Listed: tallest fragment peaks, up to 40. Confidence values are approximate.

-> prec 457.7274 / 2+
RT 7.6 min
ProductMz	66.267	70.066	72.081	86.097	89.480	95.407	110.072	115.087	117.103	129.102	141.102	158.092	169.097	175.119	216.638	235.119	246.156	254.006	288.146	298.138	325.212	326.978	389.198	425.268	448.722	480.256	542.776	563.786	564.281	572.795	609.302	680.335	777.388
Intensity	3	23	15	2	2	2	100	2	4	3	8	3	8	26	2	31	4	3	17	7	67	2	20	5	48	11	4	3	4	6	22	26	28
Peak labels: y1 at 175.12 | y2 at 246.16 | y4 at 480.26 | y5 at 609.30 | y6 at 680.34 | y7 at 777.39 | y7^2 at 389.20 | b2 at 235.12 | y1-NH3 at 158.09 | b3-H2O at 288.15 | precursor-H2O^2 at 448.72 | internal PA-CO at 141.10 | internal PA at 169.10 | internal PAE at 298.14 | immonium P at 70.07 | immonium H at 110.07
Ranked matches: {"HPAEYAAR": "99%"}
Formula: C40H59N13O12
Calculated mass: 913.4406 Da
Mass error: -0.4 ppm
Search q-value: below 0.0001
Protein's organism: Frankia alni
Measured neutral mass: 913.440 Da

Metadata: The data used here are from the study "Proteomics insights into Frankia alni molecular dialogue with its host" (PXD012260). Sample origin: Frankia alni ACN14a. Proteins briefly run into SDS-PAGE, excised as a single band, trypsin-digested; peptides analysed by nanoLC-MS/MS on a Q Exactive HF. Recorded for this sample: strain: ACN14a. Digestion: trypsin.